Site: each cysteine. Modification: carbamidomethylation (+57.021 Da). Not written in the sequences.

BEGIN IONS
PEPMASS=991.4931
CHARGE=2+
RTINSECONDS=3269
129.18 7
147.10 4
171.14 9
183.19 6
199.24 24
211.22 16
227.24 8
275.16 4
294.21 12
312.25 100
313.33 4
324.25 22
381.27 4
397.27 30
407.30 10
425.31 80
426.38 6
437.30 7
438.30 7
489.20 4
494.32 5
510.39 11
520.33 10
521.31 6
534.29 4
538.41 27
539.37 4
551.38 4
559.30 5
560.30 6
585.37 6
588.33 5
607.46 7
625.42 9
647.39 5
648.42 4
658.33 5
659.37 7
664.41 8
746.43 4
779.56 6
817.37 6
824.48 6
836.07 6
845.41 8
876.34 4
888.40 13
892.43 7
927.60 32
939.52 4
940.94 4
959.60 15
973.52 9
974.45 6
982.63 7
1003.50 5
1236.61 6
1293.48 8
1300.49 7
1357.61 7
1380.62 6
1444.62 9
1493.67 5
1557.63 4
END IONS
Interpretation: TPLIISGPAEDSSEM[+15.9949]YKK, probability 99%
Molecular formula: C86H140N20O31S; Monoisotopic mass: 1980.9714 Da; Share of listed intensity explained: 64%; Backbone bonds with an ion: 13 of 17
Marked peaks: 129.18 y1-18, 147.10 y1, 171.14 a2, 199.24 b2, 275.16 y2, 294.21 b3-18, 312.25 b3, 397.27 a4, 407.30 b4-18, 425.31 b4, 426.38 b4 13C, 438.30 y3, 510.39 a5, 520.33 b5-18, 538.41 b5, 539.37 b5 13C, 585.37 y4, 607.46 b6-18, 625.42 b6, 664.41 b7-18, 836.07 y15^2, 888.40 y7, 892.43 y16^2, 940.94 y17^2, 982.63 precursor-18^2, 1003.50 y8, 1300.49 y11, 1357.61 y12, 1444.62 y13, 1557.63 y14

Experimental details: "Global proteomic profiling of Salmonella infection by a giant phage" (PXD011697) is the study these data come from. The material is from Salmonella phage SPN3US. Experimental condition: material: cells; medium: M9CA medium with glucose. Cleavage enzyme: trypsin. The peptides were measured on Orbitrap Fusion Lumos. Fragment masses are of low resolution, good to about 0.5 m/z.